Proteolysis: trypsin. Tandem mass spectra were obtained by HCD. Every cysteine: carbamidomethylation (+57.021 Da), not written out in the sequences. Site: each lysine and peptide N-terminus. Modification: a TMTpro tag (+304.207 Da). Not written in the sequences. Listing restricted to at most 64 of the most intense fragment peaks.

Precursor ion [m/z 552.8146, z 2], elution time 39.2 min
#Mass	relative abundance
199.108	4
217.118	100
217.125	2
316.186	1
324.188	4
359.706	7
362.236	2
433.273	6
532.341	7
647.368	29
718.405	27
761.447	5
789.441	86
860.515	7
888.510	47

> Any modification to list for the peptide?
Modifications to report: none.

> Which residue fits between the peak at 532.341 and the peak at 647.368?
The peaks are 115.027 apart, matching aspartate (D) with residue mass 115.027.

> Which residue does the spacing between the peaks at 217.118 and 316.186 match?
Subtraction gives 99.068, which matches the residue mass of valine (V) (99.068).

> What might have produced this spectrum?
GAVDAAVPT
Reliability: confident

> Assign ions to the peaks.
y2 217.118, y3 316.186, b1 362.236, b2 433.273, b3 532.341, b4 647.368, b5 718.405, b6 789.441, b7 888.510, y2-H2O 199.108, a6 761.447, a7 860.515